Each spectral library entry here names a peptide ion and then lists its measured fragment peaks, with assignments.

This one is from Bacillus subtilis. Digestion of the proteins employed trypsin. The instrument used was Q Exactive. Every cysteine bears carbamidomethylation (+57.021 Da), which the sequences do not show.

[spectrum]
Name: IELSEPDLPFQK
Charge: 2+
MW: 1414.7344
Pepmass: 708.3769
Ion m/z  Intensity  Annotation
102.055  15  imm E
120.081  14  imm F
129.102  10  y1-H2O+
130.049  2
130.064  2
130.086  6  y1-NH3+
136.075  12
141.102  2
143.117  7
147.111  8  y1+
148.060  14
159.091  7
173.128  5  int. LS-CO
178.051  2
183.113  7  int. LS-H2O
197.128  5
199.069  6  int. SE-H2O
201.123  11  int. LS
213.087  2
215.138  59  a2+
217.081  9  int. SE
226.117  9
243.134  100  b2+
243.159  2
249.159  2
254.111  3
257.159  3  y2-H2O+
258.143  6  y2-NH3+
272.126  5
275.170  5  y2+
294.145  2
312.156  19
325.183  6
326.170  4  int. PDL
330.162  7  int. ELS
343.197  2
353.180  2
355.160  13
356.215  10  b3+
373.182  7  int. PFQ
422.724  7  y7++
423.236  5
425.233  6  b4-H2O+
441.197  10
443.245  5  b4+
459.207  3  int. ELSE
468.244  5
519.212  2
519.292  61  y4+
593.190  2
604.787  2
608.201  2
621.549  3
632.376  27  y5+
633.371  3
747.394  2  y6+
844.447  80  y7+
955.505  2
973.489  8  y8+
1060.524  29  y9+
1173.601  27  y10+
1174.627  14
1175.611  2
1302.630  3  y11+
Conf.: secure

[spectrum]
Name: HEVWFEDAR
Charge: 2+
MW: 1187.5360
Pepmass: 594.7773
Ion m/z  Intensity  Annotation
110.072  100  imm H
120.080  7  imm F
129.102  12
130.086  3
136.075  3
138.066  5
147.111  7
159.091  2  imm W
175.118  12  y1+
178.052  3
185.163  25
186.123  4
201.123  3
204.133  2
213.158  16
215.138  3
221.102  7
239.093  3
239.114  31  a2+
242.012  3
243.134  9
246.154  80  y2+
249.096  16  b2-H2O+
265.116  3
267.109  77  b2+
275.171  2
348.167  27  b3-H2O+
350.097  2
355.071  11
356.069  13
357.066  3
361.184  3  y3+
366.178  27  b3+
374.155  3
388.251  3
400.614  2
418.178  3
457.291  8
489.243  2
496.414  2
509.738  2
510.711  3
531.258  3
534.619  2
552.257  3  b4+
570.369  4
576.267  2
576.753  3
637.295  25  y5+
646.329  3
683.455  3
821.350  3
822.356  3
823.364  36  y6+
854.188  2
862.424  22
863.402  8
922.441  73  y7+
923.285  2
943.380  11  b7+
947.572  4
975.482  17
1016.467  3
1051.475  37  y8+
Conf.: secure

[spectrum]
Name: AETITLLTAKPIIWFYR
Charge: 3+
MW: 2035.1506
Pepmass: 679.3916
Ion m/z  Intensity  Annotation
101.060  40
102.055  23  imm E
120.081  10  imm F
121.101  25
123.080  21
129.102  64
133.085  4
136.075  4  imm Y
137.132  5
139.112  28
141.091  12
155.082  17
169.086  61
173.092  65  a2+
181.122  9
183.148  4
185.115  13
187.096  18
187.143  42
197.128  5
200.140  15
201.086  68  b2+
213.088  4
215.138  33
225.146  4
227.127  26
245.139  10
267.158  99
284.121  26  b3-H2O+
285.169  17
298.178  9  int. TIT-H2O
302.132  24  b3+
307.188  5
310.213  6  int. ITL-H2O
316.186  16  int. TIT
325.200  38
328.225  6  int. ITL
369.212  19
411.256  17
429.272  5  int. TITL
482.297  5
647.875  5  y10++
648.376  6  y10++ M+1
671.331  21  y4+
672.322  6
704.404  21  y11++
704.895  5
760.950  10  y12++
784.420  18  y5+
811.481  34  y13++
811.964  37
868.017  5  y14++
868.502  13
918.545  26  y15++
920.524  5
994.548  100  y7+
996.547  21
1122.651  18  y8+
1193.674  16  y9+
1194.692  6
1294.743  21  y10+
1295.724  19
1407.779  4
1408.781  4
Conf.: secure

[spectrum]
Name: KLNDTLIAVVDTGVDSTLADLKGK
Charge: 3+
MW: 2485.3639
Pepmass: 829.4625
Ion m/z  Intensity  Annotation
115.050  35
129.102  61  y1-H2O+
147.113  16  y1+
187.071  11  int. AD
204.133  34  y2+
217.134  31
218.148  25
230.077  40  int. ND
245.128  26
256.091  13
299.098  22
301.115  19
332.226  20  y3+
344.117  48
365.218  10
373.168  16  int. VDTG
399.735  11  b7++
408.190  11
422.240  36
435.256  31  b8++
441.172  27
445.315  27  y4+
484.789  26  b9++
534.325  12  b10++
535.323  16
543.218  11
560.334  24  y5+
571.209  21
588.233  16
602.330  13  y12++
631.382  32  y6+
648.408  19
652.862  17  y13++
657.844  40
661.868  12  b13-H2O++
685.376  24  b6+
710.360  10  y14++
744.460  23  y7+
759.904  11  y15++
798.465  50  b7+
820.462  39
845.508  20  y8+
869.504  100  b8+
871.520  12
907.476  80
932.542  32  y9+
968.559  79  b9+
969.594  41
1047.572  81  y10+
1067.636  26  b10+
1068.663  16
1070.554  76
1146.622  18  y11+
1182.648  19  b11+
1203.644  43  y12+
1204.678  22
1217.630  29
1304.698  19  y13+
1305.677  13
1314.686  50
1340.745  15  b13+
1419.749  35  y14+
1420.712  25
1518.773  16  y15+
Conf.: secure

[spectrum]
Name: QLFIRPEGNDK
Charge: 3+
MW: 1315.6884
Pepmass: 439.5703
Ion m/z  Intensity  Annotation
101.071  14  a1+
112.087  12  imm R-NH3
120.081  100  imm F
129.066  14
129.102  77  y1-H2O+
130.086  49  y1-NH3+
136.075  26
143.117  15
144.065  17
147.113  47  y1+
175.118  20
185.165  26
187.143  11
189.086  30
196.144  46
197.128  57
199.072  6
200.139  12
213.159  24
214.154  22  a2+
215.138  6
217.082  22
224.139  18  b2-H2O+
225.123  6  b2-NH3+
233.162  19
234.016  12
238.030  5
262.139  9  y2+
269.896  6
309.117  13
312.155  14
318.971  15
320.697  6  b5-H2O++
327.200  45
340.863  10
343.089  5
345.867  17
348.211  19
371.206  5  b3-H2O+
381.094  10
382.694  11
402.230  15
408.202  39  y7++
417.254  5
433.204  11  y4+
433.564  62  p-H2O+++
446.272  25
464.747  58  y8++
519.279  6  b9-H2O++
538.272  95  y9++
538.782  49
547.317  83
576.795  20  b10-H2O++
585.805  12  b10++
594.824  9  y10++
642.387  5
650.337  10
659.301  17  y6+
660.395  36
661.410  15
695.422  10
764.386  5
929.449  24
930.430  10
Conf.: secure

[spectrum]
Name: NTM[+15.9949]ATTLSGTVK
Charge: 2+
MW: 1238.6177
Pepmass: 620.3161
Ion m/z  Intensity  Annotation
101.072  44
114.738  7
120.081  10
129.102  91  y1-H2O+
130.086  10  y1-NH3+
136.075  30
139.021  45
143.082  23
147.113  51  y1+
157.031  12
167.082  9
171.077  14
178.054  8
185.089  7
188.102  56  a2+
191.048  8
191.086  7
198.085  7  b2-H2O+
214.053  8
216.098  51  b2+
232.140  23
237.124  93
244.166  24
259.075  7
265.120  8
272.174  22
320.126  10  int. TM[+15.9949]A
346.106  8  b3-NH3+
363.133  30  b3+
373.217  13
404.252  28  y4+
465.165  9
473.674  11
478.741  8
491.282  44  y5+
527.286  22
529.174  9
537.694  9
546.275  21
552.184  9
563.291  13  y11++
575.220  7
579.298  11
587.802  7
604.211  10
604.366  24  y6+
611.317  12  p-H2O++
611.805  10  p-NH3++
644.371  13
664.050  8
705.417  46  y7+
706.408  11
759.401  8
806.467  96  y8+
846.436  63
859.494  11  y9-H2O+
877.484  100  y9+
878.506  40
960.515  32
961.532  8
974.483  42
1024.540  35  y10+
1135.565  9
1255.900  7
Conf.: secure